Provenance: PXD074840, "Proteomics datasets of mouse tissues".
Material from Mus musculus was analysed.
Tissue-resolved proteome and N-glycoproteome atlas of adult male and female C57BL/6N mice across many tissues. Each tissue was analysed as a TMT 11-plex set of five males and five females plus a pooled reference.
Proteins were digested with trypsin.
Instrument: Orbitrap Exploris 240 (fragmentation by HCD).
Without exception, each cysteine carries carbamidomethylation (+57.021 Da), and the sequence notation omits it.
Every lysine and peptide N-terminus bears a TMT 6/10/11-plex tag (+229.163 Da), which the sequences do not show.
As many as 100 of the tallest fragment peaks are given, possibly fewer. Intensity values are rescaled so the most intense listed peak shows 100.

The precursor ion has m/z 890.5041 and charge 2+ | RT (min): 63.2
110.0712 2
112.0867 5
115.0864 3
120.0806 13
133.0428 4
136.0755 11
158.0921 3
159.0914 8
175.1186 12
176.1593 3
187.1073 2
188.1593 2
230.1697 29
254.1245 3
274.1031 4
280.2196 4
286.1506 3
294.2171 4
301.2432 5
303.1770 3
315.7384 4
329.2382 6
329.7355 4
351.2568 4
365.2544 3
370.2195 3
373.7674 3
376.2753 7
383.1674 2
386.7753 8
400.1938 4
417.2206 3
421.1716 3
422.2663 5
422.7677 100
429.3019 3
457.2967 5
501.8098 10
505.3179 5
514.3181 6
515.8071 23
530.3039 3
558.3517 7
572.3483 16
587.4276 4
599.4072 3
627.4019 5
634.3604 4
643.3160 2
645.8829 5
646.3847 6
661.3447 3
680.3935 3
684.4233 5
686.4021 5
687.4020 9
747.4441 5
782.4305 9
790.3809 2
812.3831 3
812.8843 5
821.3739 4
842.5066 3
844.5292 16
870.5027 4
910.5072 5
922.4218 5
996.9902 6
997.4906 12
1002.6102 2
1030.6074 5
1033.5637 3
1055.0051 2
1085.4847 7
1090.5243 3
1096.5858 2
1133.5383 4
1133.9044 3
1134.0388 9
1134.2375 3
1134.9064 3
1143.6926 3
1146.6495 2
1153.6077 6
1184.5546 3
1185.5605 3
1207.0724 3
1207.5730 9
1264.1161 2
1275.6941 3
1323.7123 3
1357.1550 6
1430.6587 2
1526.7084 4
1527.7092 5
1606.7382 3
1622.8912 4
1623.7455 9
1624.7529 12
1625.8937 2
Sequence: VQGIGWYLEEK - 99%
Mods: only the fixed ones | Bond coverage: 10 of 10 | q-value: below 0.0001 | From protein: Formimidoyltransferase-cyclodeaminase (Ftcd, Q91XD4) | Protein positions: 219-229 | Species: Mus musculus | Observed mass: 1778.994 Da | Order not shown by the fragments: none
Peak identities: 136.08: immonium Y | 159.09: immonium W | 230.17: intact tag | 301.24: a1 | 329.24: b1 | 376.28: y1 | 429.30: a2 | 457.30: b2 | 505.32: y2 | 514.32: b3 | 599.41: a4 | 627.40: b4 | 634.36: y3 | 684.42: b5 | 747.44: y4 | 842.51: a6 | 870.50: b6 | 910.51: y5 | 1033.56: b7 | 1096.59: y6 | 1146.65: b8 | 1153.61: y7 | 1275.69: b9 | 1323.71: y9
Probably mixed in: KAADWLFSADVNRPPGSTVYTCMLNQR (4+), giving 175.12: y1 | 303.18: y2 | 417.22: y3 | 530.30: y4 | 661.34: y5 | 821.37: y6 | 844.53: b4 | 922.42: y7 | 1030.61: b5 | 1085.48: y8 | 1143.69: b6 | 1184.55: y9 | 1526.71: y13